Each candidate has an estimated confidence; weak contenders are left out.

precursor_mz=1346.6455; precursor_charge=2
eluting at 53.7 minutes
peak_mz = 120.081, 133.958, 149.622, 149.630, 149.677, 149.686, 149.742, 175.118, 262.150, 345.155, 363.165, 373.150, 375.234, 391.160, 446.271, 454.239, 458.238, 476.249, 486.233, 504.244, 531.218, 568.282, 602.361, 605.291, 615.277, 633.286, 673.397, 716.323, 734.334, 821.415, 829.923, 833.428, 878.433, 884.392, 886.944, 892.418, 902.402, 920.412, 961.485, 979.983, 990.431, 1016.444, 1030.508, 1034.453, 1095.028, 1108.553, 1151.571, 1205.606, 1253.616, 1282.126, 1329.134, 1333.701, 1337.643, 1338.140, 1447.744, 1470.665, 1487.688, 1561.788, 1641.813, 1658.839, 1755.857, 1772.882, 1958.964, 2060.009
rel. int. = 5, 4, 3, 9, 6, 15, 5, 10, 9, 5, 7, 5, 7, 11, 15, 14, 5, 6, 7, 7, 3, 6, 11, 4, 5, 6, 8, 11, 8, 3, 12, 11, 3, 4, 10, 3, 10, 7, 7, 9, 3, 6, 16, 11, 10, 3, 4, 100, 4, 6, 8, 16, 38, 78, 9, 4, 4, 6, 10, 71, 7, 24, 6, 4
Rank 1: EGGFIETWNPNNKPFQC[+57.0215]AGVALSR
Posterior probability: 99%
Other possibilities: none
Chemical formula: C119H178N34O36S
Bond coverage: 21 of 23
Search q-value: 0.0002
Termini: one end was not made by the enzyme
Order not shown by the fragments: G3-F4, G19-V20
Identified fragments: 175.118: y1 | 262.150: y2 | 375.234: y3 | 446.271: y4 | 602.361: y6 | 673.397: y7 | 833.428: y8 | 961.485: y9 | 1108.553: y10 | 1205.606: y11 | 1333.701: y12 | 1447.744: y13 | 1561.788: y14 | 1658.839: y15 | 829.923: y15^2+ | 1772.882: y16 | 886.944: y16^2+ | 1958.964: y17 | 979.983: y17^2+ | 2060.009: y18 | 1030.508: y18^2+ | 1095.028: y19^2+ | 1151.571: y20^2+ | 1253.616: y22^2+ | 1282.126: y23^2+ | 391.160: b4 | 504.244: b5 | 633.286: b6 | 734.334: b7 | 920.412: b8 | 1034.453: b9 | 1487.688: b13 | 1641.813: y15-NH3 | 821.415: y15-NH3^2+ | 1755.857: y16-NH3 | 878.433: y16-NH3^2+ | 373.150: b4-H2O | 486.233: b5-H2O | 615.277: b6-H2O | 716.323: b7-H2O | 902.402: b8-H2O | 1016.444: b9-H2O | 1470.665: b13-NH3 | 363.165: a4 | 476.249: a5 | 605.291: a6 | 892.418: a8 | 1337.643: prec-H2O^2+ | 1338.140: prec-NH3^2+ | 454.239: internal PNNK | 531.218: internal ETWN | 120.081: F immonium

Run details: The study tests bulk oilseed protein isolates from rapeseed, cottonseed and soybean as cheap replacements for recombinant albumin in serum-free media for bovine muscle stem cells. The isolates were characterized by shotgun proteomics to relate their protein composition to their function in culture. The proteins underwent trypsin digestion. The instrument in this experiment was Orbitrap Exploris 480; ions were fragmented by HCD.